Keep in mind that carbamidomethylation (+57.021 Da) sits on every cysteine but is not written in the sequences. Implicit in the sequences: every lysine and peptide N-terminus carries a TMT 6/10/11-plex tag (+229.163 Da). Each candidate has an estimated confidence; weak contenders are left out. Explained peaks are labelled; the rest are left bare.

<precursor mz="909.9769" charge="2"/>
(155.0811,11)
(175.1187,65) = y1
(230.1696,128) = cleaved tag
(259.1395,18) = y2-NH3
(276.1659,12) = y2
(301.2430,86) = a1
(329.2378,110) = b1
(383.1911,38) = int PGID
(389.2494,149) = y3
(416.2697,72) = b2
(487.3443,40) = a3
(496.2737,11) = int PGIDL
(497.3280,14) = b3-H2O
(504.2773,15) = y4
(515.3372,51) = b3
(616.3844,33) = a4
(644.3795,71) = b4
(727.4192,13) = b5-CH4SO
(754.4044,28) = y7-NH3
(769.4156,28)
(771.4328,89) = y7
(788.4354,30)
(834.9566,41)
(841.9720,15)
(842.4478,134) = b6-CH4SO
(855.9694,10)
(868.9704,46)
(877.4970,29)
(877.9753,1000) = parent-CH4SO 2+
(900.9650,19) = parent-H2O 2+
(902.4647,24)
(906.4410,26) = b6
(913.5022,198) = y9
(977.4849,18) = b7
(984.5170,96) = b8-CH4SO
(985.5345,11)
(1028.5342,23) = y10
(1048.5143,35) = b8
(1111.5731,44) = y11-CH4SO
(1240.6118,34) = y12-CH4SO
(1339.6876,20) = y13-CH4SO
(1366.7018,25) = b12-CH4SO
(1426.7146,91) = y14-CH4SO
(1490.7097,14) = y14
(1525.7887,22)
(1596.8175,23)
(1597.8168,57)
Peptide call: VSVEM(+15.99)DAAPGIDLTR
Confidence: very strong
Also possible: n/a
PTMs: oxidation on M5
Error: -0.2 ppm
Cleavages seen: 12 of 14
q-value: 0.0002
Order taken from the database: P9-I11

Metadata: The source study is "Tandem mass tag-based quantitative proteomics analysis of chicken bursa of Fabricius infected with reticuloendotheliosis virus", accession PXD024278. This sample is of Gallus gallus origin. Recorded for this sample: strain: specific-pathogen-free chicken; material: bursa of Fabricius; fraction: 5. Digestion protease: trypsin. Precursors were fragmented using HCD; instrument: Q Exactive Plus.